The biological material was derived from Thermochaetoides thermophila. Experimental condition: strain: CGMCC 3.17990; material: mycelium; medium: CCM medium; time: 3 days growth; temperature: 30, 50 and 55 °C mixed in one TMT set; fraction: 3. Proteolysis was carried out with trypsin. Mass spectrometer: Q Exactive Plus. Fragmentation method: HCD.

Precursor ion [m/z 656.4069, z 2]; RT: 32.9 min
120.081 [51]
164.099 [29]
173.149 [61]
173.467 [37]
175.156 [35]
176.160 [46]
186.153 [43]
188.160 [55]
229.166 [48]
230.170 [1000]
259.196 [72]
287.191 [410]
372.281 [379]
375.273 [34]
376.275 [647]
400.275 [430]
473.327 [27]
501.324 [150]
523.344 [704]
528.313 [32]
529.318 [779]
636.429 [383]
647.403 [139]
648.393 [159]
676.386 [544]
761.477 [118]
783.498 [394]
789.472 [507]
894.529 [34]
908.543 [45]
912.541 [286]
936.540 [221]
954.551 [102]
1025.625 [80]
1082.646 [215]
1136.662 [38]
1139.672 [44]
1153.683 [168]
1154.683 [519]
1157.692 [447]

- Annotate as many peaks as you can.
  376.275,y1 +K(+229.16)
523.344,y2 +F
636.429,y3 +L
783.498,y4 +F
912.541,y5 +E
1025.625,y6 +I
287.191,b1 +(+229.16)-G
400.275,b2 +I
529.318,b3 +E
676.386,b4 +F
789.472,b5 +L
936.540,b6 +F
894.529,y5-H2O
259.196,a1
372.281,a2
501.324,a3
648.393,a4
761.477,a5
908.543,a6
647.403,precursor-H2O 2+
120.081,Imm-F
230.170,cleaved tag

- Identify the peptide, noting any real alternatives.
  (+229.16)-GIEFLFK(+229.16)
Match probability: 0.99

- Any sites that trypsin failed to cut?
  No.

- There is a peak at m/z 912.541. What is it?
  Assignment for m/z 912.541: y5, i.e. the last 5 residues (EFLFK), charge 1+.

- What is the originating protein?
  Dihydrolipoamide dehydrogenase (CTHT_0048590, G0SB20, Chaetomium thermophilum), residues 134 to 140.

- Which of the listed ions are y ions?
  y1, y2, y3, y4, y5 and y6.